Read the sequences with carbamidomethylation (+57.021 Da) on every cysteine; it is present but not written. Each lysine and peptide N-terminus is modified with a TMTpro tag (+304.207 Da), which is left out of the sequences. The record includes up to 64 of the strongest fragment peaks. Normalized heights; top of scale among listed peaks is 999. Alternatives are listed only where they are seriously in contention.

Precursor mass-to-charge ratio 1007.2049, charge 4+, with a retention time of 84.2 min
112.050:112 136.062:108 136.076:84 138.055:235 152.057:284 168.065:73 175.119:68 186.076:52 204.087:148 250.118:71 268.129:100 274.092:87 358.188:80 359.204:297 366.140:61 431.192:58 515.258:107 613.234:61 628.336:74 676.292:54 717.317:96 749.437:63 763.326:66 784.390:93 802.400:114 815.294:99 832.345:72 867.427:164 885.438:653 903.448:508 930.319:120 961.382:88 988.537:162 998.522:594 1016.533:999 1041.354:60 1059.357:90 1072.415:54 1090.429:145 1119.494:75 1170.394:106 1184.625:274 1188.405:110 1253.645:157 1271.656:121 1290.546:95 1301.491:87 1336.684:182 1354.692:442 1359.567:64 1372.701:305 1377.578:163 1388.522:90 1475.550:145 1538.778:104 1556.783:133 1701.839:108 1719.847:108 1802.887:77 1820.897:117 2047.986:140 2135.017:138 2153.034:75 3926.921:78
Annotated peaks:
  175.119 y1
  359.204 y3
  613.234 y5
  815.294 y7
  930.319 y8
  1059.357 y9
  1188.405 y10
  1301.491 y11
  1388.522 y12
  1475.550 y13
  628.336 b3
  358.188 b4^2+
  802.400 b5
  903.448 b6
  1016.533 b7
  1184.625 b9
  1271.656 b10
  1372.701 b11
  1556.783 b13
  1719.847 b14
  1820.897 b15
  2153.034 b19
  515.258 y5-98
  717.317 y7-98
  832.345 y8-98
  961.382 y9-98
  1041.354 y9-18
  1090.429 y10-98
  1170.394 y10-18
  1290.546 y12-98
  1377.578 y13-98
  784.390 b5-18
  885.438 b6-18
  998.522 b7-18
  1253.645 b10-18
  1354.692 b11-18
  1538.778 b13-18
  1701.839 b14-18
  1802.887 b15-18
  2047.986 b18-18
  2135.017 b19-18
  988.537 a7
  136.076 imm. Y
First choice: GEHSSTLPASTPSYTSGTSPTSLSSLEEDSDSS(+79.97)PSR
Confidence in the match: 0.75
Close rivals: GEHSSTLPASTPSYTSGTSPTSLSSLEEDSDS(+79.97)SPSR (prob. 0.20)
Protein: Protein bassoon (Bsn, O88778) | Position in protein: 972-1007 | Taxon: Rattus norvegicus | Observed mass: 4024.790 Da

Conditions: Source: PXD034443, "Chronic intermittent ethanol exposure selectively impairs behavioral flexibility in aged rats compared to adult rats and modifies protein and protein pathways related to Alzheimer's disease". Taxonomy: Rattus norvegicus. Digested with trypsin. Measurements were performed with Q Exactive HF as the instrument.